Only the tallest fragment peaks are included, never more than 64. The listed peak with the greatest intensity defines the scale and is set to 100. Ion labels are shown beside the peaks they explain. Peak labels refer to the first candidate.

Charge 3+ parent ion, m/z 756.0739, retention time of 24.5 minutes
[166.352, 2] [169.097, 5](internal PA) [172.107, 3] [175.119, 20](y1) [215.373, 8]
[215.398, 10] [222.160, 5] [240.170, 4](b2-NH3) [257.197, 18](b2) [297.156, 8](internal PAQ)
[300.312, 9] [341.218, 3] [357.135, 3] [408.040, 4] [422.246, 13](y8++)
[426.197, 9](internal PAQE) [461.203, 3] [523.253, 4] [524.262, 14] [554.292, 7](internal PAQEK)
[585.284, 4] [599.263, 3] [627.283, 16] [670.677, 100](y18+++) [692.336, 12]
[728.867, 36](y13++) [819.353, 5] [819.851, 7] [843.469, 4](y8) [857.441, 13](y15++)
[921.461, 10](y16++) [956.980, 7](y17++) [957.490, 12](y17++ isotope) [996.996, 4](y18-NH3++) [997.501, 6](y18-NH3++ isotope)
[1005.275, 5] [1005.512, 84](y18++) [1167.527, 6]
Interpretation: KKPAQEKPSQWDTSRGPVAR
P(correct): 0.90
Mods: none; Elemental formula: C98H160N32O30; Precursor error: +0.9 ppm; Intensity explained: 74%; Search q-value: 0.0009; Precursor neutral mass: 2265.200 Da; Stretches of unproven order: E6-K7, P8-D12, T13-A19

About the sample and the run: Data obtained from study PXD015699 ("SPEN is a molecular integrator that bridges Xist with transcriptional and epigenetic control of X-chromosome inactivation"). The sample derives from Mus musculus. Sample details: material: nuclear extract; extract: GFP-trap immunoprecipitate. For digestion, trypsin was used. Instrument = Q Exactive HF-X; fragmentation = HCD.